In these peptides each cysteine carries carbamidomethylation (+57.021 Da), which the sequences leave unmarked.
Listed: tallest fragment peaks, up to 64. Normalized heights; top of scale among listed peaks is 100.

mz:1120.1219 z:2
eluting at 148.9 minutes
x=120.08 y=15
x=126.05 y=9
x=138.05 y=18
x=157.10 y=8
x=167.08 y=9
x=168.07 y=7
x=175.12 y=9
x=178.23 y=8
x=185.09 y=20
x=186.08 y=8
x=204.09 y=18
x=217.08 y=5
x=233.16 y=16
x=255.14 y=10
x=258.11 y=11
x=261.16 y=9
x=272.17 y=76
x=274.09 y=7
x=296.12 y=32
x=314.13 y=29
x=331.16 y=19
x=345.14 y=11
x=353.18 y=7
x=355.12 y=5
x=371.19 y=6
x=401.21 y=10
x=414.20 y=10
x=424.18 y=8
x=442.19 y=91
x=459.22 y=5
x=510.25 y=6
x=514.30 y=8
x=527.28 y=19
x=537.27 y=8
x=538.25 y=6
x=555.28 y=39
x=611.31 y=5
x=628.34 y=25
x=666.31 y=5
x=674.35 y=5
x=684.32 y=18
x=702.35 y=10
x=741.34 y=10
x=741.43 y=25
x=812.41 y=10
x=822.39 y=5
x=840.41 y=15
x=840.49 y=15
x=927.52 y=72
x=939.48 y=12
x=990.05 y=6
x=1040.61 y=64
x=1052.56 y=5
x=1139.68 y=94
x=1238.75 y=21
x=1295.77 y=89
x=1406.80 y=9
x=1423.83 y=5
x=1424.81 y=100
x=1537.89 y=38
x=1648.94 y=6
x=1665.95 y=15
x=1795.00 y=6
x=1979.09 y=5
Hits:
1. FLPSEQIQ[Deamidated]GVVISVINLEPR	secure, 99%
Formula: C102H167N25O31; From protein: Cartilage intermediate layer protein 1 (CILP, O75339); Position in protein: 764-783; Observed mass: 2238.229 Da; Stretches of unproven order: F1-L2, P3-S4
Interpreted peaks: 120.08 (immonium F), 157.10 (int. GV), 167.08 (int. PS-H2O), 175.12 (y1), 185.09 (int. PS), 217.08 (int. SE), 233.16 (a2), 255.14 (y2-NH3), 258.11 (int. EQ), 261.16 (b2), 272.17 (y2), 296.12 (int. PSE-H2O), 314.13 (int. PSE), 345.14 (int. SEQ), 353.18 (int. EQI-H2O), 371.19 (int. EQI), 401.21 (y3), 442.19 (int. PSEQ), 514.30 (y4), 555.28 (int. PSEQI), 611.31 (y5-NH3), 628.34 (y5), 674.35 (a6), 684.32 (int. PSEQIQ[Deamidated]), 702.35 (b6), 741.43 (y6), 840.49 (y7), 927.52 (y8), 990.05 (y18++), 1040.61 (y9), 1139.68 (y10), 1238.75 (y11), 1295.77 (y12), 1406.80 (y13-H2O), 1424.81 (y13), 1537.89 (y14), 1648.94 (y15-NH3), 1665.95 (y15), 1795.00 (y16), 1979.09 (y18)

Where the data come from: Material from Homo sapiens was analysed. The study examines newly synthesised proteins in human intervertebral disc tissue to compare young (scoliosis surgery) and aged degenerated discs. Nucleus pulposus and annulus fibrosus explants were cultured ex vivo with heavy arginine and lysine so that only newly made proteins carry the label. The sample: material: annulus fibrosus; treatment: ex vivo explant culture with heavy arginine and lysine in hypoxia (1% oxygen); time: 7 days; medium: arginine- and lysine-free alpha-MEM with 10% dialysed FBS, Arg6 and Lys4. For digestion, trypsin was used. The instrument was Orbitrap Fusion Lumos, and the fragmentation method was HCD.